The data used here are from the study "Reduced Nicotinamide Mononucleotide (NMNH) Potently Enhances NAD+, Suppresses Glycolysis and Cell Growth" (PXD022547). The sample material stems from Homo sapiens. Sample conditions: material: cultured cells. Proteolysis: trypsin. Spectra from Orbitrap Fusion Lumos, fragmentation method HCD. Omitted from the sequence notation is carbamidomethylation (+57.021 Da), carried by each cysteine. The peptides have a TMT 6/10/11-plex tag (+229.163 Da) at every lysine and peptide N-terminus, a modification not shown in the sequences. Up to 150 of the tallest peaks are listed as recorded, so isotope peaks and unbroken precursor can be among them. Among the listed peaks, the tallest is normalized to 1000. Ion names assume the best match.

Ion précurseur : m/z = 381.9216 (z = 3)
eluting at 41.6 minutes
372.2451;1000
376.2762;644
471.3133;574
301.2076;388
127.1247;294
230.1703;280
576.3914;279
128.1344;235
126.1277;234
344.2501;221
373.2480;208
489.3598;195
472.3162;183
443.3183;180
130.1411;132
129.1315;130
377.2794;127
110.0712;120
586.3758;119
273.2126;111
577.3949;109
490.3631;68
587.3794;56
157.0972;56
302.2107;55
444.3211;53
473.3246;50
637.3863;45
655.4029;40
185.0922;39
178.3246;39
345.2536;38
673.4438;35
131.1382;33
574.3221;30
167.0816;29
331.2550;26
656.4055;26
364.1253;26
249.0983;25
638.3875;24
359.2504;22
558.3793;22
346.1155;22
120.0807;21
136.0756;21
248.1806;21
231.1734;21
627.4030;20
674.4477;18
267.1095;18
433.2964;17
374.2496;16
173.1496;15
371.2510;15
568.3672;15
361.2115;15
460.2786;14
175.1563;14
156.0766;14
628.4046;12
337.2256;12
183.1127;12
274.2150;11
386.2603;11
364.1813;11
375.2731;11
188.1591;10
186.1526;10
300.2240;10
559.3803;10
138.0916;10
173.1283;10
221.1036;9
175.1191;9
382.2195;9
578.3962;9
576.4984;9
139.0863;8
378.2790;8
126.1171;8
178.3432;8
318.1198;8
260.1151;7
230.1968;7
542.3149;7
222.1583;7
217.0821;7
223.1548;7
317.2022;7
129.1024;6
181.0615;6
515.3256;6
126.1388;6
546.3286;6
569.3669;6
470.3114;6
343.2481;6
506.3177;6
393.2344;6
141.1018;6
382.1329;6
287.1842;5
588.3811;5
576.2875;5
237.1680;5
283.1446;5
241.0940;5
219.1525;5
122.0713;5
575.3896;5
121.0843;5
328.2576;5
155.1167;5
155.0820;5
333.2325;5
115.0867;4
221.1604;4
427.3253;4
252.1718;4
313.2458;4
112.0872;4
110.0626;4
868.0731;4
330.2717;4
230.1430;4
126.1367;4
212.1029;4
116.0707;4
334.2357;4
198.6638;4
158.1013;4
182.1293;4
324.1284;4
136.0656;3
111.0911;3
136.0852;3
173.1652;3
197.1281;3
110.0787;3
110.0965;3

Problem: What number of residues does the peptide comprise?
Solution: Length: 7 residues.

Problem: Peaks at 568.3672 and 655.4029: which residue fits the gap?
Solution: The spacing of 87.0357 matches serine (S), whose residue mass is 87.0320.

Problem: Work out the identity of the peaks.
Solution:
* 376.2762 = y(1) +K
* 489.3598 = y(2) +I
* 576.3914 = y(3) +S
* 673.4438 = y(4) +P
* 337.2256 = y(4)++
* 301.2076 = b(1) +A
* 372.2451 = b(2) +A
* 471.3133 = b(3) +V
* 568.3672 = b(4) +P
* 655.4029 = b(5) +S
* 359.2504 = y(1)-NH3
* 558.3793 = y(3)-H2O
* 637.3863 = b(5)-H2O
* 273.2126 = a(1)
* 344.2501 = a(2)
* 443.3183 = a(3)
* 627.4030 = a(5)
* 157.0972 = int. PS-CO
* 167.0816 = int. PS-H2O
* 185.0922 = int. PS
* 197.1281 = int. VP
* 230.1703 = cleaved tag
* 126.1171 = reporter ion
* 126.1277 = reporter ion
* 126.1367 = reporter ion
* 127.1247 = reporter ion
* 128.1344 = reporter ion
* 129.1315 = reporter ion
* 130.1411 = reporter ion
* 131.1382 = reporter ion
* 158.1013 = int. PS-CO isotope
* 231.1734 = cleaved tag isotope
* 274.2150 = a(1) isotope
* 302.2107 = b(1) isotope
* 345.2536 = a(2) isotope
* 373.2480 = b(2) isotope
* 374.2496 = b(2) 2nd isotope
* 377.2794 = y(1) isotope
* 378.2790 = y(1) 2nd isotope
* 444.3211 = a(3) isotope
* 472.3162 = b(3) isotope
* 490.3631 = y(2) isotope
* 559.3803 = y(3)-H2O isotope
* 569.3669 = b(4) isotope
* 577.3949 = y(3) isotope
* 578.3962 = y(3) 2nd isotope
* 628.4046 = a(5) isotope
* 638.3875 = b(5)-H2O isotope
* 656.4055 = b(5) isotope
* 674.4477 = y(4) isotope

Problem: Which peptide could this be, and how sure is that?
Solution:
1. AAVPSIK, probability 0.99

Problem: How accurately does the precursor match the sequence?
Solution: theoretical_mz=381.9216; error=+0.1 ppm.

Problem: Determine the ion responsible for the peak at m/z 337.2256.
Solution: The signal at m/z 337.2256 is annotated y(4)++: the last 4 residues (PSIK), charge 2+.

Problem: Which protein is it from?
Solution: Phosphoglycerate kinase 1 (PGK1, P00558), residues 42 to 48.

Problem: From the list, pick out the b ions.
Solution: b1, b2, b3, b4 and b5.